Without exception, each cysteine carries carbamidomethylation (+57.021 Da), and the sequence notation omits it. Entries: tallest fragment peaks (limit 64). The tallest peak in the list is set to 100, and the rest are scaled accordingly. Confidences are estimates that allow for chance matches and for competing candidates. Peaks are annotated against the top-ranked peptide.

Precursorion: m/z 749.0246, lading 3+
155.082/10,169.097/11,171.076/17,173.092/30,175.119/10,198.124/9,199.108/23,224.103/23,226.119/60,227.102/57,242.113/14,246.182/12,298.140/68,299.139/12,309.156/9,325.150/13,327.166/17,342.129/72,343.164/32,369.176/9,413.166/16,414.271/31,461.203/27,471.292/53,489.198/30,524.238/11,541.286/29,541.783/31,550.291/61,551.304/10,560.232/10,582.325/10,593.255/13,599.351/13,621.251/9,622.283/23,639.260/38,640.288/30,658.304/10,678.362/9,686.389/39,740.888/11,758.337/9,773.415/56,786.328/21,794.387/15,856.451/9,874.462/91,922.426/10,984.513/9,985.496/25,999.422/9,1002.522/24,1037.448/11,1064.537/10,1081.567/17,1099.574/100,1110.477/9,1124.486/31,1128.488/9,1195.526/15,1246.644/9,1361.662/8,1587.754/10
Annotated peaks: 246.182 y2 +VK; 414.271 y4 +PA; 471.292 y5 +G; 599.351 y6 +Q; 686.389 y7 +S; 773.415 y8 +S; 874.462 y9 +T; 1002.522 y10 +Q; 1099.574 y11 +P; 550.291 y11(2+); 1246.644 y12 +F; 1361.662 y13 +D; 1587.754 y15 +PE; 794.387 y15(2+); 173.092 b2 +AT; 658.304 b7; 999.422 b10 +PED; 582.325 y6-17; 856.451 y9-18; 984.513 y10-18; 985.496 y10-17; 1081.567 y11-18; 541.286 y11-18(2+); 541.783 y11-17(2+); 155.082 b2-18; 242.113 b3-18; 343.164 b4-18; 640.288 b7-18; 1128.488 b11-18; 169.097 int. AP; 198.124 int. PQ-28; 199.108 int. TP; 226.119 int. PQ; 227.102 int. PE; 298.140 int. PEA; 309.156 int. PQT-18; 327.166 int. PQT; 342.129 int. PED; 413.166 int. APED; 489.198 int. PEDF; 524.238 int. PEAPE; 639.260 int. PEAPED
Proposed peptide: ATSTPEAPEDFPQTSSQGPAVK
Chance of being right: 99%
Precursor mass error: -1.2 ppm | Matched intensity: 80% | Observed mass: 2244.052 Da

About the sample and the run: Sample from Sus scrofa domesticus. Experimental condition: material: decellularized heart extracellular matrix hydrogel. Protein cleavage by trypsin. Run on Q Exactive HF, fragmented with HCD.